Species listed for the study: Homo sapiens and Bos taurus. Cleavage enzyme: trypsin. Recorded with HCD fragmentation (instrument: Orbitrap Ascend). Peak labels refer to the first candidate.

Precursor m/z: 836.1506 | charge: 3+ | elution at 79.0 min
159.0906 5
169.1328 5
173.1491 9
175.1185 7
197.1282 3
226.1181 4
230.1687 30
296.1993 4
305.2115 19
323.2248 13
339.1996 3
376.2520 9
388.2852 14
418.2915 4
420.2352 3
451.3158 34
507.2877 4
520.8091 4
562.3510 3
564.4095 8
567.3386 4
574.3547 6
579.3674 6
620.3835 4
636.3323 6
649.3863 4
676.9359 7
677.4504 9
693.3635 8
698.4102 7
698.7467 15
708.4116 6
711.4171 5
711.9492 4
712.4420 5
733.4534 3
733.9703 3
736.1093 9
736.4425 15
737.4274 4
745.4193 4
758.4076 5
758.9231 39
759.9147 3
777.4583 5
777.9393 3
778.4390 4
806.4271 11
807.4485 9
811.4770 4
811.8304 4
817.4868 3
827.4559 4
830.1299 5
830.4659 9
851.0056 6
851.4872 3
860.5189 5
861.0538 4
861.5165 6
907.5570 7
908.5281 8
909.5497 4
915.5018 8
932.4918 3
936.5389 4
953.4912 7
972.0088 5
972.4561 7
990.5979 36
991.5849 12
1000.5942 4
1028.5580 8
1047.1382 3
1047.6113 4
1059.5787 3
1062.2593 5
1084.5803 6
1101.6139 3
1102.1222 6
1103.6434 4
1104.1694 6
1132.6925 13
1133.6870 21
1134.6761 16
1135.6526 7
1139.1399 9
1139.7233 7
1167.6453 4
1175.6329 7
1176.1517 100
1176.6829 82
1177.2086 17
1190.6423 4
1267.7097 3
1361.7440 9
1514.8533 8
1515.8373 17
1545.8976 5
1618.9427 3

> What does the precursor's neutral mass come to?
Subtract 1.00728 from the m/z and multiply the result by 3: 2505.430 Da.

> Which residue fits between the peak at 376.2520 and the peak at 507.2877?
Observed difference: 131.0357. Matching residue: methionine (M). Residue mass: 131.0405.

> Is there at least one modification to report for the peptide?
Affirmative: a TMTpro tag on the N-terminus, a TMTpro tag on K8 and a TMTpro tag on K14.

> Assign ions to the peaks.
y1 = 451.32 | y2 = 564.41 | y6 = 990.60 | y7(2+) = 711.95 | y9(2+) = 851.01 | y10(2+) = 907.56 | y12(2+) = 1000.59 | b1 = 376.25 | b2 = 507.29 | b3 = 636.33 | b4 = 693.36 | b5 = 806.43 | b6 = 953.49 | b8(2+) = 758.92 | b9(2+) = 807.45 | b11(2+) = 915.50 | b12(2+) = 972.01 | b13(2+) = 1028.56 | y12-H2O(2+) = 991.58 | a5 = 778.44 | precursor-NH3(3+) = 830.47 | int. FMK[TMTpro] = 711.42 | intact tag = 305.21

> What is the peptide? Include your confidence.
[TMTpro]-AMEGIFMK[TMTpro]PSELLK[TMTpro], probability 99%